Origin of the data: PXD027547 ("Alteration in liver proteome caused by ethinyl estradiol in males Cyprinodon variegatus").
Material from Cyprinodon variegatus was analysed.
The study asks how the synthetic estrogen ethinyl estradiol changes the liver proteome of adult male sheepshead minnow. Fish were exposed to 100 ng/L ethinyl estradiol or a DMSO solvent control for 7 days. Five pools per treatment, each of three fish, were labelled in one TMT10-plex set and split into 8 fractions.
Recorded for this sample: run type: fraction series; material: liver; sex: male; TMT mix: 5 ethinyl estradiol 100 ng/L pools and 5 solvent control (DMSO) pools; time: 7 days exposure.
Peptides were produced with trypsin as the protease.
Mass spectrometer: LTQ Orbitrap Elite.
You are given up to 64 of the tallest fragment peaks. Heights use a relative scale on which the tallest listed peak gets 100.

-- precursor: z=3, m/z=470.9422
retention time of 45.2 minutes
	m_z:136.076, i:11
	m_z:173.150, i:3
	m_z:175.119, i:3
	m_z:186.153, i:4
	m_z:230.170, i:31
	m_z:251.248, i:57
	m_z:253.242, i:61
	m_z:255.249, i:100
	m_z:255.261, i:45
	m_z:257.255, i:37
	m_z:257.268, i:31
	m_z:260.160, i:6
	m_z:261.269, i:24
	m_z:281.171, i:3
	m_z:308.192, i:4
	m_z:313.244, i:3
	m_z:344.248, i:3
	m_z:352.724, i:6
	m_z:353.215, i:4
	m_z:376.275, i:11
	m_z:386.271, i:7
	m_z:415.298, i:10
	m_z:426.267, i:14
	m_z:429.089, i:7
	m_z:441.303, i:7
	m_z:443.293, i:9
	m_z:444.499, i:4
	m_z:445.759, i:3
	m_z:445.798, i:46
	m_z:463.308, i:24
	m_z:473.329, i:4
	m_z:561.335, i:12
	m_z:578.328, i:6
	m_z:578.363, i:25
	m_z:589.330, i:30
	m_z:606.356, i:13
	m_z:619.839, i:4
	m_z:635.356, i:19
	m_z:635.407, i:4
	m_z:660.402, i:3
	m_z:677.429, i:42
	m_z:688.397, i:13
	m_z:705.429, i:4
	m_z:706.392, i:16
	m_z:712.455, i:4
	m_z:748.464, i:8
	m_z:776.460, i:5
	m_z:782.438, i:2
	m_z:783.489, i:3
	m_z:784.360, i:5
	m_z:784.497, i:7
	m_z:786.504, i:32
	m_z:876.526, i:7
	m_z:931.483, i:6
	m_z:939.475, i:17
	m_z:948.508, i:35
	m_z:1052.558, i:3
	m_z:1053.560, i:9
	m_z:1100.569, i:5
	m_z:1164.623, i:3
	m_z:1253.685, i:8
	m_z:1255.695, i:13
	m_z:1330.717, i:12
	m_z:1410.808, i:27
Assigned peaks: 376.275 is y1; 463.308 is y2; 578.328 is y3; 635.356 is y4; 706.392 is y5; 386.271 is b1; 443.293 is b2; 606.356 is b3; 705.429 is b4; 353.215 is b4^2; 776.460 is b5; 948.508 is b7; 426.267 is b2-NH3; 589.330 is b3-NH3; 688.397 is b4-NH3; 931.483 is b7-NH3; 415.298 is a2; 578.363 is a3; 677.429 is a4; 748.464 is a5; 1410.808 is precursor; 136.076 is Y immonium; 230.170 is whole tag
Top hit: [+229.1629]-RGYVAGDSK[+229.1629], 99%
Modifications: a TMT 6/10/11-plex tag on the N-terminus and a TMT 6/10/11-plex tag on K9 | Molecular formula: C56[13C]8H105N15[15N]2O18 | Calculated monoisotopic mass: 1409.8033 Da | Backbone bonds with an ion: 8 of 8 | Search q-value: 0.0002 | Order not fixed by the main ion series: none